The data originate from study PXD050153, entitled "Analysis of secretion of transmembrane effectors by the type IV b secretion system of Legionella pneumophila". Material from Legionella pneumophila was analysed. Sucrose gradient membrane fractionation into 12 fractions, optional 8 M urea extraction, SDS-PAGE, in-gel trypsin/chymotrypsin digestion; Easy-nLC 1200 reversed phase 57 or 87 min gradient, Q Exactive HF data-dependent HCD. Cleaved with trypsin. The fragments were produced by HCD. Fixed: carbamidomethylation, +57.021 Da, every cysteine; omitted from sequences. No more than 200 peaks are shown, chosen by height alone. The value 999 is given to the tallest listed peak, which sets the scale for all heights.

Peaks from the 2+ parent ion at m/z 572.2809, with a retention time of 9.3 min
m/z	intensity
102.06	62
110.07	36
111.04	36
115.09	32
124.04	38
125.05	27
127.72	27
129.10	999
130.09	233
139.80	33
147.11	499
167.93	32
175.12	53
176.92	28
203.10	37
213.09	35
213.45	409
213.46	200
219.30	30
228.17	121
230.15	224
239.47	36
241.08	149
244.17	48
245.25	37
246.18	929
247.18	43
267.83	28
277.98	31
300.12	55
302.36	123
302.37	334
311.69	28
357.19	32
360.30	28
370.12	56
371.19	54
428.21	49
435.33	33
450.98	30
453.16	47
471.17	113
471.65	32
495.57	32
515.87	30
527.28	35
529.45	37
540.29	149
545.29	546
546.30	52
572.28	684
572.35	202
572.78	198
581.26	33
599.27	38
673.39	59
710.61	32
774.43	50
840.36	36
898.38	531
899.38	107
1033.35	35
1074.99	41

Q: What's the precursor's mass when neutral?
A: 1142.547 Da, the result of (m/z minus 1.00728) times 2.

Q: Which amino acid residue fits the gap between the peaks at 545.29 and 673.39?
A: It works out to 128.10, which fits lysine (K) (residue mass 128.09).

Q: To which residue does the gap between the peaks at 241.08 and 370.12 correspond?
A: The gap comes to 129.04. The residue that fits is glutamate (E), residue mass 129.04.

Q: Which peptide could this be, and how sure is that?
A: [Gln->pyro-Glu]-QEETKPSDVK
Conf.: 0.99
Next best: n/a

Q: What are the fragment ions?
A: 102.06 imm(E), 129.10 y1-H2O, 130.09 y1-NH3, 147.11 y1, 213.09 a2, 228.17 y2-H2O, 230.15 TK internal, 241.08 b2, 246.18 y2, 247.18 y2 M+1, 300.12 PSD internal, 370.12 b3, 428.21 KPSD internal, 453.16 b4-H2O, 471.17 b4, 527.28 y5-H2O, 545.29 y5, 546.30 y5 M+1, 572.28 parent^2+, 572.78 parent^2+ M+1, 581.26 b5-H2O, 599.27 b5, 673.39 y6, 774.43 y7, 898.38 b8, 899.38 b8 M+1

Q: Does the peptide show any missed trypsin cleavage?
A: No site was missed.

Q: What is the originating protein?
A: Lpg2874 family Dot/Icm T4SS effector (C3928_15220, A0A2S6EUH9), residues 265 to 274; number of other genes with the same peptide: 2.